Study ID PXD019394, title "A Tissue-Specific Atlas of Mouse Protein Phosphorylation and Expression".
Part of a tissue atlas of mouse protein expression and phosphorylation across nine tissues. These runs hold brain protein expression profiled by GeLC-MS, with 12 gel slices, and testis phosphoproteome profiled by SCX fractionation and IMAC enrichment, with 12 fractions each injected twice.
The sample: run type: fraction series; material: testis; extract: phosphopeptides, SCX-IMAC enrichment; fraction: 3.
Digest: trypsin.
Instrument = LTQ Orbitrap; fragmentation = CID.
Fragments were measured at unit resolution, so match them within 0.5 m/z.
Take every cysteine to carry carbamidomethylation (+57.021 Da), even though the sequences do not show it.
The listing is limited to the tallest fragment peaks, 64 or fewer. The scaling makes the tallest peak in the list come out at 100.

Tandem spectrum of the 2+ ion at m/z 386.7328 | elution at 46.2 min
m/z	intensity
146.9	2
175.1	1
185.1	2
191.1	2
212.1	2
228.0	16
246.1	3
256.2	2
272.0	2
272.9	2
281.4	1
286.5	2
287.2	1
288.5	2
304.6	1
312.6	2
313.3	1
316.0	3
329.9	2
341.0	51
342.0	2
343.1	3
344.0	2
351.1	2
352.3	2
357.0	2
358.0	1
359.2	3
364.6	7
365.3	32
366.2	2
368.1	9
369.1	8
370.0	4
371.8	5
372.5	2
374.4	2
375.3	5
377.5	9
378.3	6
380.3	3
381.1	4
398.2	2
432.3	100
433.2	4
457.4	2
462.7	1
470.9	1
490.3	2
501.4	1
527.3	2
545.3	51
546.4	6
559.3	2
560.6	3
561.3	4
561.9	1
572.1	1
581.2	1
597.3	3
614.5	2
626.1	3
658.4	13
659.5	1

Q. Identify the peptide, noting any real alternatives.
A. [Carbamyl]-AILGEVK (0.90)

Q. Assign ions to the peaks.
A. b2 (228.0), y2 (246.1), b3 (341.0), y3 (375.3), precursor-H2O++ (377.5), b4-H2O (380.3), y4 (432.3), y4 M+1 (433.2), y5 (545.3), y5 M+1 (546.4), y6 (658.4), y6 M+1 (659.5)

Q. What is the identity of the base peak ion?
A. The peak at m/z 432.3 comes from y4, that is, the last 4 residues (GEVK), charge 1+.

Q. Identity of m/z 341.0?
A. What appears at m/z 341.0 is b3, namely the first 3 residues (AIL), charge 1+.

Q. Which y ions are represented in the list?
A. y2, y3, y4, y5 and y6.